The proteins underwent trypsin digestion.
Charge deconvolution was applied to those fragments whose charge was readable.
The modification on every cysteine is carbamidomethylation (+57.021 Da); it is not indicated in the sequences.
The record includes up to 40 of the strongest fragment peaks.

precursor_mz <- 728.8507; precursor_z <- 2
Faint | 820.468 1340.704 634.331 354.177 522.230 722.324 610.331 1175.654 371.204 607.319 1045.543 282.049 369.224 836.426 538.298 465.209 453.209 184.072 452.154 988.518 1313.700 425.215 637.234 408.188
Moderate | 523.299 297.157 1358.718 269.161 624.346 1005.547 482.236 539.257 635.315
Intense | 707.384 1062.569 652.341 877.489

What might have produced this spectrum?
1. NS[Phospho]LGQGIPSPGPPR	very high

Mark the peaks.
y7 707.384 | y11 1062.569 | b7-H3PO4 652.341 | y9 877.489 | y5 523.299 | b3-H3PO4 297.157 | y10 1005.547 | b5-H3PO4 482.236 | b6-H3PO4 539.257 | y8 820.468 | b4-H3PO4 354.177 | y6 610.331 | y12 1175.654 | y11-NH3 1045.543 | b2 282.049 | y3 369.224 | b9-H3PO4 836.426 | b2-H3PO4 184.072 | b4 452.154 | y10-NH3 988.518 | b6 637.234

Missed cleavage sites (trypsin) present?
None present.